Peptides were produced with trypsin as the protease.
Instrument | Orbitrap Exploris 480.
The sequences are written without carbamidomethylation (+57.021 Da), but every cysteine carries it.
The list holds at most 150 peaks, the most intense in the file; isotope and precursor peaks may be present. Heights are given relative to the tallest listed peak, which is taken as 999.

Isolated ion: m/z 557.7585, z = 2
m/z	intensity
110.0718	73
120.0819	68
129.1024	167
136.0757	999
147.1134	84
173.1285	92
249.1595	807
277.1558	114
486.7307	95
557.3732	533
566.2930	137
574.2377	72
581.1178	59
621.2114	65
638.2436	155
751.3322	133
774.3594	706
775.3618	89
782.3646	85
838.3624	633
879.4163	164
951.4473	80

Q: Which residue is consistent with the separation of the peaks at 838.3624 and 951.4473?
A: That is a gap of 113.0849, so it matches leucine or isoleucine (L/I) (residue mass 113.0841).

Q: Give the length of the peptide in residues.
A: 9 amino acid residues.

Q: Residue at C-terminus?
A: Lysine (K).

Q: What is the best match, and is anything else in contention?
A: YISLNDM[+15.9949]DK [99%]

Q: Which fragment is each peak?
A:
| m/z | ion |
|---|---|
| 129.1024 | y(1)-H2O |
| 136.0757 | imm. Y |
| 147.1134 | y(1) |
| 249.1595 | a(2) |
| 277.1558 | b(2) |
| 638.2436 | y(5) |
| 751.3322 | y(6) |
| 838.3624 | y(7) |
| 951.4473 | y(8) |